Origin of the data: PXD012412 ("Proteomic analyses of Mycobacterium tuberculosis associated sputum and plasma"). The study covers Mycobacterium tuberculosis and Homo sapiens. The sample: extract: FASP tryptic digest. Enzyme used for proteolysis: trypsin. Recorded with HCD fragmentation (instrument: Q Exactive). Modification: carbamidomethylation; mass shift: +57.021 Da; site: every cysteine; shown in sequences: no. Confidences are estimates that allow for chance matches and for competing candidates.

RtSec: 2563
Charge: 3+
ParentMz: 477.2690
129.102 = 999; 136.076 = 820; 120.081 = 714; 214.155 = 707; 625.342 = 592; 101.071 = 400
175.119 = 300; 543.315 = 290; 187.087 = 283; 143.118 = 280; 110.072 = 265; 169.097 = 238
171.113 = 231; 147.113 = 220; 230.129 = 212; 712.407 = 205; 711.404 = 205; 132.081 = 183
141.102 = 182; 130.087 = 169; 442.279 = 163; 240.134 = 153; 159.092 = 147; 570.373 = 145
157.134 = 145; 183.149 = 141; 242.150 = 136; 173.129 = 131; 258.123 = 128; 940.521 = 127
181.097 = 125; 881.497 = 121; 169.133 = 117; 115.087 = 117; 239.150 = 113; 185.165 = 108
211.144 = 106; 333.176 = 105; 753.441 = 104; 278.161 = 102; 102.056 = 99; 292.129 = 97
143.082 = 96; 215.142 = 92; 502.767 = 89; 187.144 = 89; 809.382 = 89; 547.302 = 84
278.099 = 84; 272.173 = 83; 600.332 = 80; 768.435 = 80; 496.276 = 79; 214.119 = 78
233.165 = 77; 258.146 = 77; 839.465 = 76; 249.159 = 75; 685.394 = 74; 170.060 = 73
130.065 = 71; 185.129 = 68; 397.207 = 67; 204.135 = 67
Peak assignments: [(175.119, "y1"), (442.279, "y4"), (570.373, "y5"), (685.394, "y6"), (502.767, "y9^2"), (171.113, "b2"), (242.150, "b3"), (768.435, "y7-CH4SO"), (940.521, "y9-CH4SO"), (143.118, "a2"), (214.155, "a3")]
Peptide call: VAAALTAM(+15.99)DKPLGR (fairly high)
Calculated monoisotopic mass: 1428.7759 Da
Explained intensity: 19%
Cleavages seen: 7 of 13
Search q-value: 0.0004
Source protein: Thymidine phosphorylase (TYMP, P19971)
Order taken from the database: V1-A2, A4-L5, T6-M8, P11-G13